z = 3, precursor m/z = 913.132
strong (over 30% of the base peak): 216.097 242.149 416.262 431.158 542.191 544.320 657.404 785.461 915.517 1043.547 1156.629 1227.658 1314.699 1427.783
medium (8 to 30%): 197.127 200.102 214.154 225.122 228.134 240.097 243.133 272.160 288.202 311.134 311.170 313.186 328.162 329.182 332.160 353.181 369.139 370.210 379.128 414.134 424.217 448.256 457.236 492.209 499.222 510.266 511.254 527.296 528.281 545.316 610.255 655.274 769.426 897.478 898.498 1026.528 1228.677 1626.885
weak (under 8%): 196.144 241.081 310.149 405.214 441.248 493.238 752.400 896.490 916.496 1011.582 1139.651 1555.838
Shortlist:
1. YC(+47.98)VQLSQIQAQISALEEQLQQIR [highly likely, 85%]
Modifications: trioxidation on C2
Elemental formula: C116H193N33O41S
Calculated mass: 2736.3752 Da
Backbone bonds with an ion: 15 of 22
Source protein: Keratin, type I cytoskeletal 10 (KRT10, P13645)
Position in protein: 400-422
Species: Homo sapiens
Measured neutral mass: 2736.374 Da
Residues the ladder does not order: Y1-V3, S6-Q9, I22-R23
Peak identities:
mz,ion
200.102,int(QA)
214.154,int(QL-CO)
216.097,int(SQ)
225.122,int(LE-H2O)
228.134,int(VQ)
242.149,int(QL)
243.133,int(LE)
272.160,int(ISA)
288.202,y2
311.170,int(QLS-H2O)
313.186,int(IQA)
328.162,int(QAQ)
329.182,int(QLS)
370.210,int(QIQ)
379.128,int(C(+47.98)VQ)
414.134,b3
416.262,y3
441.248,int(QIQA)
492.209,int(C(+47.98)VQL)
527.296,y4-NH3
542.191,b4
544.320,y4
655.274,b5
657.404,y5
769.426,y13-H2O++
785.461,y6
896.490,y7-H2O
897.478,y7-NH3
1026.528,y8-NH3
1043.547,y8
1156.629,y9
1227.658,y10
1314.699,y11
1427.783,y12
1555.838,y13
1626.885,y14

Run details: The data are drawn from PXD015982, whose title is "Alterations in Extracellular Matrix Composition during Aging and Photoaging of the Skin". The analysed material came from Homo sapiens. Recorded for this sample: material: skin, forearm (sun-exposed). Enzyme: trypsin. The spectra were recorded on LTQ Orbitrap Velos.